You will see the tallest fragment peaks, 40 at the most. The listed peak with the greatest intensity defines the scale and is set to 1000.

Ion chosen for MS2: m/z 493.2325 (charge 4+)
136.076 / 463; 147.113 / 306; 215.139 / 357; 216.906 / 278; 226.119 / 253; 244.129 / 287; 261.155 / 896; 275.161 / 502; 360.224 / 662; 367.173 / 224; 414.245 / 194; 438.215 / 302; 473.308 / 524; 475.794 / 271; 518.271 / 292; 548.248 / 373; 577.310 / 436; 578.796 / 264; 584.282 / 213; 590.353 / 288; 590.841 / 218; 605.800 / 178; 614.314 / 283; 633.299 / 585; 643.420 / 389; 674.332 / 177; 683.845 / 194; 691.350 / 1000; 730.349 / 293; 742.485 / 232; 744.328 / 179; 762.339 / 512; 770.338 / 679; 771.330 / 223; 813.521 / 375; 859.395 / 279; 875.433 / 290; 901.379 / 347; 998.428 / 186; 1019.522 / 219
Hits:
1. LEDFRVDPPMGEEGNHK (prob. 0.90)
Modified residues: none
Formula: C84H128N24O29S
Intensity explained: 24%
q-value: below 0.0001
Protein match: La-related protein 1 (Larp1, Q6ZQ58)
Species: Mus musculus
Observed mass: 1968.901 Da
Stretches of unproven order: L1-D7, G11-E12, E13-H16
Identified fragments: 147.11 = y1, 215.14 = a2, 438.22 = b7++, 518.27 = int. DFRV, 548.25 = y10++, 584.28 = y5, 770.34 = y7, 875.43 = b7, 901.38 = y8, 998.43 = y9

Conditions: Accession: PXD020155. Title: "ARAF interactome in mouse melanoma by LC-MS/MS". Sampled organism(s): Mus musculus. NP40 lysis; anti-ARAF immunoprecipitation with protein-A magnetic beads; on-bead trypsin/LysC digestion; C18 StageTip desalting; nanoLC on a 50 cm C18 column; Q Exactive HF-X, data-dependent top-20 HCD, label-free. Sample conditions: strain: NRAS-mutated mouse melanoma cells; material: cultured melanoma cells; medium: HAM F-12 with 10% fetal bovine serum; extract: anti-ARAF immunoprecipitation, on-bead tryptic digest. Enzyme used for proteolysis: trypsin. Measured on Q Exactive HF-X (HCD).